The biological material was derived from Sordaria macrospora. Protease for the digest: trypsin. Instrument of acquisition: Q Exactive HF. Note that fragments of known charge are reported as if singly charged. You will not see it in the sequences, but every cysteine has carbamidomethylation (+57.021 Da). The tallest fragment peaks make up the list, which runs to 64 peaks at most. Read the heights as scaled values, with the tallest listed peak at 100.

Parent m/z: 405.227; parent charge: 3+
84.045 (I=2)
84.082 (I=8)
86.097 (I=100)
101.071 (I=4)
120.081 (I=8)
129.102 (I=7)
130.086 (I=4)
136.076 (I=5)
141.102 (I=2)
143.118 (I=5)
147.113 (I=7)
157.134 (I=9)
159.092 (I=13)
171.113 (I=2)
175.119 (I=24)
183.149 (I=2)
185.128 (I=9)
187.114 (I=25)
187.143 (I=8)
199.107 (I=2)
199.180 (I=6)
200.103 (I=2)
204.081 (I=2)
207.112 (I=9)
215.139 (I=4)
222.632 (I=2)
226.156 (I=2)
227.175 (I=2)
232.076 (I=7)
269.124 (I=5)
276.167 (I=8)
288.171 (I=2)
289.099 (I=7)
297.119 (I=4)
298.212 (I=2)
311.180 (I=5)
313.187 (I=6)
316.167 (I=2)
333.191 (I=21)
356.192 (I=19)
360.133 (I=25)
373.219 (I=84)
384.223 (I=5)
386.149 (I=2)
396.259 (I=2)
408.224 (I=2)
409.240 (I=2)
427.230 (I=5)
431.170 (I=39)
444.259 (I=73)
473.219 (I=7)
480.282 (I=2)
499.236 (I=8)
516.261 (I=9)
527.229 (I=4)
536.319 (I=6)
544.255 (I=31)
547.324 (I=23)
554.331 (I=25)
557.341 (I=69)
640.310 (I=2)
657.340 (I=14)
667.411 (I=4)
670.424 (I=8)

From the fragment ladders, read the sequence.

The precursor has m/z 405.227 and charge 3+, which gives a neutral mass of 1212.659 Da.

y series, C-terminal residue first, counted from water plus a proton (19.018):
y1 175.119: +156.101 = R
y2 276.167: +101.048 = T
y3 373.219: +97.052 = P
y4 444.259: +71.040 = A
y5 557.341: +113.082 = L/I
y6 670.424: +113.083 = L/I
Whole peptide (MH+) minus the last y ion: 543.24 = an unassigned stretch

From the N-terminus, the b series, with one proton (1.007) as its origin:
b2 232.076: +231.069 = perhaps A + C(+57.02) (order unknown)
b3 360.133: +128.057 = Q
b4 431.170: +71.037 = A
b5 544.255: +113.085 = L/I
b6 657.340: +113.085 = L/I

That gives {231.069}QALLLAPTR; these steps do not settle the rest. I and L are not distinguished.

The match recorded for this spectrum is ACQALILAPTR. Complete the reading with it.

AC(+57.02) accounts for the 231.069 gap (calc. 231.068).
Calculated mass 1212.665 Da; observed 1212.659 Da.

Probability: 90%
Peak annotations:
- y1, 175.119
- y2, 276.167
- y3, 373.219
- y3²⁺, 187.114
- y4, 444.259
- y4²⁺, 222.632
- y5, 557.341
- y6, 670.424
- b2, 232.076
- b3, 360.133
- b4, 431.170
- b5, 544.255
- b6, 657.340
- y3-NH3, 356.192
- y4-NH3, 427.230
- b5-NH3, 527.229
- b6-NH3, 640.310
- a2, 204.081
- a5, 516.261
- int(AL-CO), 157.134
- int(PT-CO), 171.113
- int(AL), 185.128
- int(PT), 199.107
- int(LI-CO), 199.180
- int(QA), 200.103
- int(LI), 227.175
- int(CQ), 289.099
- int(ALI), 298.212
- int(QAL), 313.187
- int(CQAL), 473.219
- imm(Q-NH3), 84.045
- imm(L/I), 86.097
- imm(Q), 101.071